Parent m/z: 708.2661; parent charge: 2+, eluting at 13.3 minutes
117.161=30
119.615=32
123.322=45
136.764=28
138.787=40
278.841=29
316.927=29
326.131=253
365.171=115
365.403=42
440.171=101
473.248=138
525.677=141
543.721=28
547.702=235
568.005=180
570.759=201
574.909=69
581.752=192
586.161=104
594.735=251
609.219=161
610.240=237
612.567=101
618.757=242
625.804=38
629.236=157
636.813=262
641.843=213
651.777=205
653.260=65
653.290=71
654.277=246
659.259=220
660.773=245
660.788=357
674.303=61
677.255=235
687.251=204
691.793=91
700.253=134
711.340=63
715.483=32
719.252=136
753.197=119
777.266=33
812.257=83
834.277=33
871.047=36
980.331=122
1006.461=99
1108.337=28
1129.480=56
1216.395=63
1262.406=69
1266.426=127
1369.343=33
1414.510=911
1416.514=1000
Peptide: GHMNY[Phospho]EGPGM[Oxidation]AR 90%
Mods: phosphorylation on Y5 and oxidation on M10; Monoisotopic mass: 1414.5159 Da; Matched intensity: 5%; Backbone bonds with an ion: 3 of 11; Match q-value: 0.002; Source protein: Serine/threonine-protein kinase WNK1 (WNK1, Q9H4A3); Taxon: Homo sapiens; Order not fixed by the main ion series: G1-M3, Y5-E6, G7-R12
What each peak is: b3+ 326.131; b4+ 440.171; b6+ 812.257

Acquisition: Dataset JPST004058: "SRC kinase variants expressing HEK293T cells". Taxonomy: Homo sapiens. Recorded for this sample: strain: HEK293T; material: cell lysate; extract: TiO2 phosphopeptide enrichment. Digestion of the proteins employed trypsin.